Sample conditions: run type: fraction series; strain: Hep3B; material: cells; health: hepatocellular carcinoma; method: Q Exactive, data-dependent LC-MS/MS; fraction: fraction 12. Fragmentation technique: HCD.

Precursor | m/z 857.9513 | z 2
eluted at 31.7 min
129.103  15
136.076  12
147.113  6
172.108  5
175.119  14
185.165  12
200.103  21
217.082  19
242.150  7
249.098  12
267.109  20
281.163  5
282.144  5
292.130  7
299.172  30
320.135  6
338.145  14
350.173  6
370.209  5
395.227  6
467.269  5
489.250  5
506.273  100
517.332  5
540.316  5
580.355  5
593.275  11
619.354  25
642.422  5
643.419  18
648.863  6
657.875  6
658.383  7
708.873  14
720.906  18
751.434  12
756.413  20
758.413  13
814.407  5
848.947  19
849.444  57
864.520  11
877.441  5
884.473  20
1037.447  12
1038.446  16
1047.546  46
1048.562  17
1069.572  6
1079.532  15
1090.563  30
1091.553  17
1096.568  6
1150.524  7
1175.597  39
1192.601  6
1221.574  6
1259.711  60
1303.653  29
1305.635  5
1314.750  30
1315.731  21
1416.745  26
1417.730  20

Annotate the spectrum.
{"y_1+": 175.12, "y_4+": 506.27, "y_5+": 619.35, "y_6+": 756.41, "y_7+": 884.47, "y_8+": 1047.55, "y_9+": 1175.60, "y_10+": 1303.65, "y_11+": 1416.75, "y_11++": 708.87, "y_12++": 758.41, "b_2+": 200.10, "b_3+": 299.17, "b_5+": 540.32, "b_9+": 1096.57, "y_4-NH3+": 489.25, "b_3-H2O+": 281.16, "b_3-NH3+": 282.14, "b_4-NH3+": 395.23, "b_7-NH3+": 814.41, "b_9-NH3+": 1079.53, "b_10-NH3+": 1192.60, "a_2+": 172.11, "parent-H2O++": 848.95, "parent-NH3++": 849.44, "int LQ": 242.15, "int QY": 292.13, "int LQQ": 370.21, "immonium Y": 136.08}

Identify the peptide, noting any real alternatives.
QAVLQQYQHLPSFR (prob. 99%)

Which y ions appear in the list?
y1, y4, y5, y6, y7, y8, y9, y10, y11 and y12.